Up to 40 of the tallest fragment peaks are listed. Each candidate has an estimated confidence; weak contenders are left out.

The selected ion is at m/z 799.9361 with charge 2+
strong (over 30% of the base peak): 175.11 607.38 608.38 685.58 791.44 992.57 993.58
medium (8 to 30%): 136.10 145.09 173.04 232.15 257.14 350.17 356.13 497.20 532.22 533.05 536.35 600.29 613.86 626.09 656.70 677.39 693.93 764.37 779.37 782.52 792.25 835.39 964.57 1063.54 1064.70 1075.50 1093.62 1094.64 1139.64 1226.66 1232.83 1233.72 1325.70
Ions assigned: {"607.38": "y(5)", "175.11": "y(1)", "992.57": "b(8)", "608.38": "y(5) 13C", "993.58": "b(8) 13C", "613.86": "b(10)^2", "350.17": "b(3)", "136.10": "imm. Y", "693.93": "y(11)^2", "1226.66": "b(10)", "257.14": "y(2)-17", "1063.54": "b(9)", "1093.62": "y(9)", "764.37": "b(6)", "964.57": "y(8)", "1325.70": "b(11)", "536.35": "y(4)", "1075.50": "y(9)-18", "835.39": "y(7)"}
ID: VLHREELDAYVVR
How sure: 0.99
Mods: none
Molecular formula: C71H115N21O21
Monoisotopic mass: 1597.8576 Da
Precursor error: +0.0 ppm
Matched intensity: 61%
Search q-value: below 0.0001
From protein: CTP synthase (pyrG, A0QYQ7)
Species: Mycolicibacterium smegmatis
Measured neutral mass: 1597.858 Da
Order not shown by the fragments: V1-L2, L7-D8

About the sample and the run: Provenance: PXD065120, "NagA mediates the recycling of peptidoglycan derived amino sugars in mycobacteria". Organism of origin: Mycolicibacterium smegmatis. Sample conditions: material: whole cells; medium: Middlebrook 7H9; time: mid-exponential phase (OD600 0.8); genotype: nagA deletion mutant. The protein sample was treated with trypsin for digestion. Note that the instrument was Orbitrap Fusion. Fragments were measured at unit resolution, so match them within 0.5 m/z.